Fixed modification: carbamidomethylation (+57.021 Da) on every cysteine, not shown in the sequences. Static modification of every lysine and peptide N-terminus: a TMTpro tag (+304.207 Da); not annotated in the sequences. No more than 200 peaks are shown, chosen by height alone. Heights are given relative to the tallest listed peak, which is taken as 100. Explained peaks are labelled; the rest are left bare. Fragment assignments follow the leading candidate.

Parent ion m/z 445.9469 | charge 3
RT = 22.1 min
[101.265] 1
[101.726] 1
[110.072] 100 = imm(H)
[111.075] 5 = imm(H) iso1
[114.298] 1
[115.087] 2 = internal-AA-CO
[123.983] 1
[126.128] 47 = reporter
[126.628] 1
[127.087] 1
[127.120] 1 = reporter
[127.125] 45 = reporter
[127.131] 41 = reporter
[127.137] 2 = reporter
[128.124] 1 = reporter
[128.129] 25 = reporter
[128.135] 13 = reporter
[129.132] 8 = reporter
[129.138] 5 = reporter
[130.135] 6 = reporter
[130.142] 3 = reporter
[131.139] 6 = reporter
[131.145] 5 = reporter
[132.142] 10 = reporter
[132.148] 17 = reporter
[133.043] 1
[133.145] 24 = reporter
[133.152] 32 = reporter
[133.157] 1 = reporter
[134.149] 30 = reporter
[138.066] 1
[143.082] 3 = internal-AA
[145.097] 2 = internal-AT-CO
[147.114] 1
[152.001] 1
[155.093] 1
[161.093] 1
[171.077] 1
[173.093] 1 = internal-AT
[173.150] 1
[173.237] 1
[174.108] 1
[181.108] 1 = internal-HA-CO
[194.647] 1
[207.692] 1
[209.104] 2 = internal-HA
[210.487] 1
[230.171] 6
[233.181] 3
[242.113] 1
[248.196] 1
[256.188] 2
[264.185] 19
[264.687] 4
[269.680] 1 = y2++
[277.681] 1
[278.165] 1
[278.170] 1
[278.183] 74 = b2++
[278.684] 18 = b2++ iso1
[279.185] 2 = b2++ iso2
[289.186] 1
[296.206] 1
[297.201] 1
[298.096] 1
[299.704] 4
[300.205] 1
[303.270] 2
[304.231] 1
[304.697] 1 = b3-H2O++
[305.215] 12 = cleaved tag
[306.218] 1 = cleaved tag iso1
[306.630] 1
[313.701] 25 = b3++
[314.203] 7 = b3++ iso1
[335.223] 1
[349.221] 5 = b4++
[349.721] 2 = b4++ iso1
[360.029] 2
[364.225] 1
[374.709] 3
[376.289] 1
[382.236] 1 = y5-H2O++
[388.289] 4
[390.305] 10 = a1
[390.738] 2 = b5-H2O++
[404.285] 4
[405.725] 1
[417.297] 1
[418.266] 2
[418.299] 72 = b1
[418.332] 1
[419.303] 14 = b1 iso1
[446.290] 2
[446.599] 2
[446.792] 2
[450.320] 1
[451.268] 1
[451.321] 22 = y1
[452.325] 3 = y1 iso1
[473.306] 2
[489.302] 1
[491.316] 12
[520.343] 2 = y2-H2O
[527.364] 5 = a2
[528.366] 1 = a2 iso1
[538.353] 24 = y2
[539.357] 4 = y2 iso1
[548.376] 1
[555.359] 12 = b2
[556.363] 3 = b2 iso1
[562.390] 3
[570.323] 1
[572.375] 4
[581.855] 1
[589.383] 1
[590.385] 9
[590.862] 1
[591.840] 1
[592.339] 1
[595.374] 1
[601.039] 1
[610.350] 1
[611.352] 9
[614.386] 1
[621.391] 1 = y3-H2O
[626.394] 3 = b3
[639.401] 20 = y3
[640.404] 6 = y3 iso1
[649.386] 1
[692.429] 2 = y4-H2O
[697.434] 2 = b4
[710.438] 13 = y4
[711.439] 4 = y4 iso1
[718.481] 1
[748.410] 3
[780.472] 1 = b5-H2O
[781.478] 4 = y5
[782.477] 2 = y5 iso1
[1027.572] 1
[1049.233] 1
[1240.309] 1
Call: LHAATSK
Match confidence: 99%
Modified residues: only the fixed ones
Formula: C47[13C]14H104N12[15N]4O16
Mass error: +1.6 ppm
Intensity explained: 84%
Cleavages seen: 6 of 6
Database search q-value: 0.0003
Protein's organism: Homo sapiens
Stretches of unproven order: none

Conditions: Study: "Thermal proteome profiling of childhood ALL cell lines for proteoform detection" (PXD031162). The specimen is from Homo sapiens. Thermal proteome profiling of 20 childhood B cell precursor acute lymphoblastic leukemia cell lines was used to detect functional proteoform groups from peptide melting curves and to link proteoform thermal stability to drug sensitivity. Each TMTpro 16-plex set combines eight heating temperatures (41–63 °C) of two cell lines and was deeply fractionated by HiRIEF before LC-MS/MS. Sample details: material: cells; health: childhood B cell precursor acute lymphoblastic leukemia; extract: soluble protein after heat treatment; fraction: 57. Digestion enzyme: trypsin. Setup: Q Exactive HF, HCD.